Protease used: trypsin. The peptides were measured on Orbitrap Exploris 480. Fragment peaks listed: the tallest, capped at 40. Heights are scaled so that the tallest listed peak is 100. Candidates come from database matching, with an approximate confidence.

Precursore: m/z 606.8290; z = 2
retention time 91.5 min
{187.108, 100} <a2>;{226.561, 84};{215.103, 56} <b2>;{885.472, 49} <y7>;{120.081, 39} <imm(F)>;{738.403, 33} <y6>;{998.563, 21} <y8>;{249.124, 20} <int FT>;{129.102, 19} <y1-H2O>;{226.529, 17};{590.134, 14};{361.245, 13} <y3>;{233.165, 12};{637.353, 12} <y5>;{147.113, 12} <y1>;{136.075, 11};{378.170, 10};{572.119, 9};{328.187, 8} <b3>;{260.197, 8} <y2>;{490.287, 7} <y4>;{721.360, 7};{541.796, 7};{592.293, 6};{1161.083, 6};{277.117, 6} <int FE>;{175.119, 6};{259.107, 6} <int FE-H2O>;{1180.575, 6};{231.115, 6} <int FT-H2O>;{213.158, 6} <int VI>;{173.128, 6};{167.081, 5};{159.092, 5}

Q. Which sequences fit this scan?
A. DVIFTFETLK - near certain, 99%

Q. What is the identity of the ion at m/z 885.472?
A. Assignment for m/z 885.472: y7, i.e. the last 7 residues (FTFETLK), charge 1+.

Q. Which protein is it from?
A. ABC transporter substrate-binding protein (CBS1_02595, A0ABX5QQR4), residues 104 to 113.

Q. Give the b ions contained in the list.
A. b2 and b3.

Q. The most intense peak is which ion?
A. m/z 187.108, ion a2, the first 2 residues (DV), charge 1+, minus CO.